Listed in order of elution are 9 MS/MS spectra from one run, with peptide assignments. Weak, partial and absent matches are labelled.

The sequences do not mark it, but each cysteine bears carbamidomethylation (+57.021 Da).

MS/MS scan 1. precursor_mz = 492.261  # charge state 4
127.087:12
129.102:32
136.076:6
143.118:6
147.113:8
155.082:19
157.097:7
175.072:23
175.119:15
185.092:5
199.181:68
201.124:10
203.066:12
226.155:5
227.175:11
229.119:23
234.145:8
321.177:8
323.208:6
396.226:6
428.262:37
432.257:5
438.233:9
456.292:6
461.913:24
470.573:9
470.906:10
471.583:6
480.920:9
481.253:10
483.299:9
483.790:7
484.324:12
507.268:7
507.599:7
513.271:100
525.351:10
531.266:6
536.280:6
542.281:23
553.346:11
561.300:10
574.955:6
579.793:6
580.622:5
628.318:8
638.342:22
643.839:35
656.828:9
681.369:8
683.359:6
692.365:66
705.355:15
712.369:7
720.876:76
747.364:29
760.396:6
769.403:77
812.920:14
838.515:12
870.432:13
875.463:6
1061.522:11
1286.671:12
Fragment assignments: internal PG-28 = 127.087, y1-18 = 129.102, y1 = 147.113, internal PG = 155.082, internal SP-28 = 157.097, internal DS-28 = 175.072, internal SP = 185.092, a2 = 199.181, internal LD-28 = 201.124, internal DS = 203.066, internal PK = 226.155, b2 = 227.175, internal LD = 229.119, internal PPK = 323.208, y3 = 432.257, y7^2+ = 438.233, y12^3+ = 461.913, y13^3+ = 480.920, y13^3+ isotope = 481.253, y14^3+ = 513.271, y9^2+ = 531.266, y15^3+ = 542.281, y4 = 561.300, y16^3+ = 580.622, y11^2+ = 643.839, y12-18^2+ = 683.359, y12^2+ = 692.365, y13-17^2+ = 712.369, y13^2+ = 720.876, y6 = 747.364, y14-18^2+ = 760.396, y14^2+ = 769.403, y15^2+ = 812.920, y16^2+ = 870.432, y7 = 875.463, y9 = 1061.522, y11 = 1286.671
Potential peptides:
  LLDSPGPPKGEKGEEREK (confidence 0.99)
Organism: Homo sapiens

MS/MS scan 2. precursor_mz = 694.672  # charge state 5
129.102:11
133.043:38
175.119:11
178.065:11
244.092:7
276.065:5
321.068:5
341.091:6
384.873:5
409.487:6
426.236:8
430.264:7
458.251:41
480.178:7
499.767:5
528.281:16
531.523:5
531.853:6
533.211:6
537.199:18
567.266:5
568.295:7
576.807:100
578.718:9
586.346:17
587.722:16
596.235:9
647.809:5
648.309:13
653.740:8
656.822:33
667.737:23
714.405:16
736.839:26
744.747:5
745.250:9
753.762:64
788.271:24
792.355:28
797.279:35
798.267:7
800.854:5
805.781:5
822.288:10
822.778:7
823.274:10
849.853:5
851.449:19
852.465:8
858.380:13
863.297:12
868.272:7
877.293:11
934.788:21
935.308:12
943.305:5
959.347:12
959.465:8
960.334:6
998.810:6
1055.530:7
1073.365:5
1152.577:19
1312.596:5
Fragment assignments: imm(C(cam)) = 133.043, y1 = 175.119, internal DQ = 244.092, internal CD = 276.065, internal CC = 321.068, y9^3+ = 384.873, y6^2+ = 426.236, y3 = 458.251, b7^2+ = 480.178, y7^2+ = 499.767, y8^2+ = 528.281, b13^3+ = 531.853, b4 = 533.211, b8^2+ = 537.199, internal PGFHQ = 567.266, y9-17^2+ = 568.295, y9^2+ = 576.807, b9-18^2+ = 578.718, y4 = 586.346, b9^2+ = 587.722, y10-17^2+ = 648.309, y10^2+ = 656.822, b10^2+ = 667.737, y5 = 714.405, y11^2+ = 736.839, b12-17^2+ = 745.250, b12^2+ = 753.762, b13-18^2+ = 788.271, y12-17^2+ = 792.355, b13^2+ = 797.279, b6 = 822.288, y13^2+ = 858.380, b14^2+ = 877.293, b7 = 959.347
Potential peptides:
  SRCECEHNTCGDSCDQCCPGFHQKPWR at M+1 (confidence 0.90)
Organism: Homo sapiens

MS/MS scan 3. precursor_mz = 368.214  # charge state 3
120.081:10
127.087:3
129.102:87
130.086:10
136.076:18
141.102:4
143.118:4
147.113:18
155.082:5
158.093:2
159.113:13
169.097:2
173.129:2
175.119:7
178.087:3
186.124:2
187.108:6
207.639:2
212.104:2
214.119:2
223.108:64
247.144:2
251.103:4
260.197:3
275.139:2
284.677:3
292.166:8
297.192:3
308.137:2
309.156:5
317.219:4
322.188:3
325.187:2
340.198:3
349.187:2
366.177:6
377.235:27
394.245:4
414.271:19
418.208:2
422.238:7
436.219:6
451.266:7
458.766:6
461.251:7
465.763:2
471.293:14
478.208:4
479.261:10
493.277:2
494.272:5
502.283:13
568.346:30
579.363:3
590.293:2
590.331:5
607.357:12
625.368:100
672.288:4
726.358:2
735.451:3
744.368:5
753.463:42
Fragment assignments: internal GP-28 = 127.087, y1-18 = 129.102, y1-17 = 130.086, imm(Y) = 136.076, y1 = 147.113, internal GP = 155.082, y3^2+ = 159.113, b2-18 = 169.097, internal KG = 186.124, b2 = 187.108, y4^2+ = 207.639, internal GPG = 212.104, internal SY-28 = 223.108, internal SY = 251.103, y2 = 260.197, y6^2+ = 284.677, internal YK = 292.166, internal GPGP = 309.156, y3 = 317.219, internal GPGI = 325.187, internal KGPG = 340.198, internal YKG = 349.187, y8^2+ = 377.235, y4 = 414.271, internal PGPGI = 422.238, internal SYKG = 436.219, y9^2+ = 458.766, y5 = 471.293, y10-18^2+ = 493.277, y10^2+ = 502.283, y6 = 568.346, y7 = 625.368, y8 = 753.463
Potential peptides:
  VSYKGPGPGIK (confidence 0.99)
Organism: Homo sapiens

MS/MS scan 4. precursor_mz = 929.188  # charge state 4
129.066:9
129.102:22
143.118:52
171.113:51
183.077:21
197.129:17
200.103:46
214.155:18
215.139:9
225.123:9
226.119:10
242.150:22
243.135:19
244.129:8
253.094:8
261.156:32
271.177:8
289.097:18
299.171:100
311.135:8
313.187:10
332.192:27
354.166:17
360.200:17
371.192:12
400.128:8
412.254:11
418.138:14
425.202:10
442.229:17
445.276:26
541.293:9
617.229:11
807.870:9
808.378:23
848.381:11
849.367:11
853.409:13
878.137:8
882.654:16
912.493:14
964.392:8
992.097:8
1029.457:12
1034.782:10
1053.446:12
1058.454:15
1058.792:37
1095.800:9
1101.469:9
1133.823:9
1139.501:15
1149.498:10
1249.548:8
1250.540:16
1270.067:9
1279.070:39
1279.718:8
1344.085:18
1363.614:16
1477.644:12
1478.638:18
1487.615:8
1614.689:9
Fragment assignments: y1-18 = 129.102, a2 = 143.118, b2 = 171.113, y2-17 = 244.129, y2 = 261.156, a3 = 271.177, b3 = 299.171, internal AQL = 313.187, y3 = 332.192, internal QLE = 371.192, internal CQE-18 = 400.128, b4 = 412.254, internal CQE = 418.138, internal AQLE = 442.229, y4 = 445.276, b5 = 541.293, y14^2+ = 808.378, y7 = 849.367, y8 = 964.392, y25^3+ = 992.097, y26^3+ = 1034.782, b10-18 = 1139.501, y10 = 1149.498, y25-18^2+ = 1478.638
Potential peptides:
  VAQLEAQCQEPCKDTVQIHDITGKDCQ[Deamidated]DIANK (confidence 0.75)
  VAQLEAQ[Deamidated]CQEPCKDTVQIHDITGKDCQDIANK (confidence 0.05)
These differ only in where the modification sits.

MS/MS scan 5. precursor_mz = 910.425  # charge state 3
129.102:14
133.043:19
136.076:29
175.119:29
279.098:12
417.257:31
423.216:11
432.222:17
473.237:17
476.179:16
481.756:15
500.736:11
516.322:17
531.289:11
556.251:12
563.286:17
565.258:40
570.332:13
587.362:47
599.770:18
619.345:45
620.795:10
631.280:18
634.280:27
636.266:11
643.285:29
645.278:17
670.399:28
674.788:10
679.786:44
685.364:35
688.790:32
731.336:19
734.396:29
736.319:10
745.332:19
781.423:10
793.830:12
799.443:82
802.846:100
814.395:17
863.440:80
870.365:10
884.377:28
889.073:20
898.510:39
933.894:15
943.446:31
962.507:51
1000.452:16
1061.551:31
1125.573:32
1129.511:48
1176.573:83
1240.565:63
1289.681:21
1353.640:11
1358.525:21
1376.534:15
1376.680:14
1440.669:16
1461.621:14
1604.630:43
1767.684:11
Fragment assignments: imm(C(cam)) = 133.043, imm(Y) = 136.076, y1 = 175.119, internal DY = 279.098, y3 = 417.257, y7-18^2+ = 423.216, y7^2+ = 432.222, y8-17^2+ = 473.237, internal CSID = 476.179, y8^2+ = 481.756, b9^2+ = 500.736, y4 = 516.322, y9-64^2+ = 531.289, b10-18^2+ = 556.251, y9^2+ = 563.286, b10^2+ = 565.258, b5 = 570.332, y5 = 587.362, y10^2+ = 620.795, b11-18^2+ = 636.266, b11^2+ = 645.278, y6-64 = 670.399, b12-18^2+ = 679.786, b6 = 685.364, b12^2+ = 688.790, y6 = 734.396, b13-18^2+ = 736.319, b13^2+ = 745.332, b14-18^2+ = 793.830, y7-64 = 799.443, b14^2+ = 802.846, b7 = 814.395, y7 = 863.440, b15^2+ = 884.377, y8-64 = 898.510, b8 = 943.446, y8 = 962.507, y9 = 1125.573, b10 = 1129.511, y11-64 = 1289.681
Potential peptides:
  KLRGDDEEGECSIDYVEM[Oxidation]AVNKR (confidence 0.99)
Organism: Homo sapiens

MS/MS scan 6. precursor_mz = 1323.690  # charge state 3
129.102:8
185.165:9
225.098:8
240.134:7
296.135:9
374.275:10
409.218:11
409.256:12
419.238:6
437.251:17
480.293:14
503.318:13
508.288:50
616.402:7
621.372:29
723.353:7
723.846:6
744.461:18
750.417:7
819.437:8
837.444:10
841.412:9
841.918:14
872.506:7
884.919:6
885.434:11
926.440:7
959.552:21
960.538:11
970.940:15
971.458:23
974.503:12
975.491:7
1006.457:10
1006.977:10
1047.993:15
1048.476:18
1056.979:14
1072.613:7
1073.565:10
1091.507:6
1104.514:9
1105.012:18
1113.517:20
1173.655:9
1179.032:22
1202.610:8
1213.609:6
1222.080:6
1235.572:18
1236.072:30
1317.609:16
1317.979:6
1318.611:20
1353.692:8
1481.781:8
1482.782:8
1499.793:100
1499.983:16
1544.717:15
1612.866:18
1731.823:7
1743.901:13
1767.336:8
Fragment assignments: y1-18 = 129.102, a2 = 185.165, internal SHA = 296.135, y3 = 374.275, internal ISHA = 409.218, a4 = 409.256, b4-18 = 419.238, b4 = 437.251, a5 = 480.293, y4 = 503.318, b5 = 508.288, y5 = 616.402, b6 = 621.372, b14^2+ = 723.353, y7 = 744.461, y14^2+ = 750.417, b8-18 = 819.437, b8 = 837.444, b16^2+ = 841.412, b16^2+ isotope = 841.918, y8 = 872.506, b17^2+ = 884.919, y9 = 959.552, b19^2+ = 970.940, b9 = 974.503, b21-18^2+ = 1047.993, b10 = 1073.565, b11 = 1202.610
Potential peptides:
  VISHAISEHVEDAGVHSGDATLMLPTQTISQGAIEKVK (confidence 0.99)
Organism: Homo sapiens

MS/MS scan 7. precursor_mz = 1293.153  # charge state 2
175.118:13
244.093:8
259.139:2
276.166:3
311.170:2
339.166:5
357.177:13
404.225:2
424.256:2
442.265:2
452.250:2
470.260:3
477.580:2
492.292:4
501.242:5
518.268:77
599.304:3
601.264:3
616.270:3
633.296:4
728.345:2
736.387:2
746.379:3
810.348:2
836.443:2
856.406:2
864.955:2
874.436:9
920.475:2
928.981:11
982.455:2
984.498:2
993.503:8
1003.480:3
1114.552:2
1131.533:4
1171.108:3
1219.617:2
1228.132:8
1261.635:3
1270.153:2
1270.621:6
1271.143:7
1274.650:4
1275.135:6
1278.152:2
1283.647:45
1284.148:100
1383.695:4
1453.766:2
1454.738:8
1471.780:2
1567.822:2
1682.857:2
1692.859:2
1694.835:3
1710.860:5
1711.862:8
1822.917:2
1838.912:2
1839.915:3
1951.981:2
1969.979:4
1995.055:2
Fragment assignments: y1 = 175.118, b2 = 244.093, y2-17 = 259.139, y2 = 276.166, b3-18 = 339.166, b3 = 357.177, y3 = 404.225, a4 = 442.265, b4-18 = 452.250, b4 = 470.260, y4-17 = 501.242, y4 = 518.268, b5 = 599.304, y5-17 = 616.270, y5 = 633.296, b6 = 728.345, y12^2+ = 736.387, y6 = 746.379, y14^2+ = 836.443, b7 = 856.406, y15^2+ = 864.955, y7 = 874.436, y16-17^2+ = 920.475, y16^2+ = 928.981, b9-18 = 982.455, y17-18^2+ = 984.498, y17^2+ = 993.503, y8 = 1003.480, y9 = 1131.533, y20^2+ = 1171.108, y21-17^2+ = 1219.617, y21^2+ = 1228.132, y10-17 = 1270.621, prec-18^2+ = 1283.647, prec-17^2+ = 1284.148, y11-17 = 1383.695, b13 = 1453.766, y12-17 = 1454.738, y13-17 = 1567.822, b15-18 = 1692.859, b15 = 1710.860, y15-17 = 1711.862, b16 = 1838.912, y16-17 = 1839.915
Potential peptides:
  ENLLEEQGSIALRQEQIDNQTR at M+1 (confidence 0.90)
Organism: Homo sapiens

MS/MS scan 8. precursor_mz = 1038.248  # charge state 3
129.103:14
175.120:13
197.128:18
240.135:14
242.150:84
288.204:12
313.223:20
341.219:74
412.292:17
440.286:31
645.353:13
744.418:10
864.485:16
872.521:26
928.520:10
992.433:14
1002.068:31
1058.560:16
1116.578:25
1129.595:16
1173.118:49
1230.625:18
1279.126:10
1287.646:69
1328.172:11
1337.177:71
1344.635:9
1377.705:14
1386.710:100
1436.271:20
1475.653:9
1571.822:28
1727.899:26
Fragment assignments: y1 = 175.120, b3 = 242.150, y2 = 288.204, a4 = 313.223, b4 = 341.219, a5 = 412.292, b5 = 440.286, y5 = 645.353, y6 = 744.418, y17^2+ = 864.485, y7 = 872.521, y18^2+ = 928.520, y19^2+ = 1002.068, y28^2+ = 1436.271
Potential peptides:
  GALVVVNDLGGDFKGVGKGSLAADKVVEEIR (confidence 0.90)
Organism: Homo sapiens

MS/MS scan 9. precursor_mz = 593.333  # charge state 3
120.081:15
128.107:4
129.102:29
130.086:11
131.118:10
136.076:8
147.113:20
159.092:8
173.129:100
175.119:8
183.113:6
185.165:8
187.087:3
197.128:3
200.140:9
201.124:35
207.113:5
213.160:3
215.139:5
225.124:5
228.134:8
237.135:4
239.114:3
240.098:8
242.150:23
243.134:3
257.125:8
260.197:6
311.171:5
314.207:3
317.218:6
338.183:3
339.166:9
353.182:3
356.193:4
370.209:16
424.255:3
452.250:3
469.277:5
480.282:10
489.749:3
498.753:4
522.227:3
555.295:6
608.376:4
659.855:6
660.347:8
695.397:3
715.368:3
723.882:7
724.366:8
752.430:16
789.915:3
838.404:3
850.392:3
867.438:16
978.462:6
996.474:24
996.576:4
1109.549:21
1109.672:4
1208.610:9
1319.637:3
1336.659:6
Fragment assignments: y1-18 = 129.102, y1-17 = 130.086, imm(Y) = 136.076, y1 = 147.113, a2 = 173.129, b2-18 = 183.113, internal VL-28 = 185.165, internal QV-28 = 200.140, b2 = 201.124, internal VL = 213.160, internal IE-28 = 215.139, internal IE-18 = 225.124, internal QV = 228.134, internal LQ = 242.150, internal IE = 243.134, internal QQ = 257.125, y2 = 260.197, b3 = 314.207, y3 = 317.218, internal QQV = 356.193, internal LQQ = 370.209, b4-18 = 424.255, internal VLQQ = 469.277, y4 = 480.282, y9-18^2+ = 489.749, y9^2+ = 498.753, y10^2+ = 555.295, y5 = 608.376, y12-18^2+ = 659.855, y12-17^2+ = 660.347, y13-18^2+ = 723.882, y7 = 752.430
Potential peptides:
  TVLQQVIEDGSKYGLK (confidence 0.90)
Organism: Homo sapiens

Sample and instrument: The sample is from Homo sapiens. Recorded for this sample: clinical group: histologically normal; time: fetal; material: liver; extract: basic reversed-phase peptide fractionation; method: basic reversed-phase fractionation, LTQ Orbitrap Elite; fraction: 30. The digesting enzyme was trypsin. Fragmentation mode: HCD.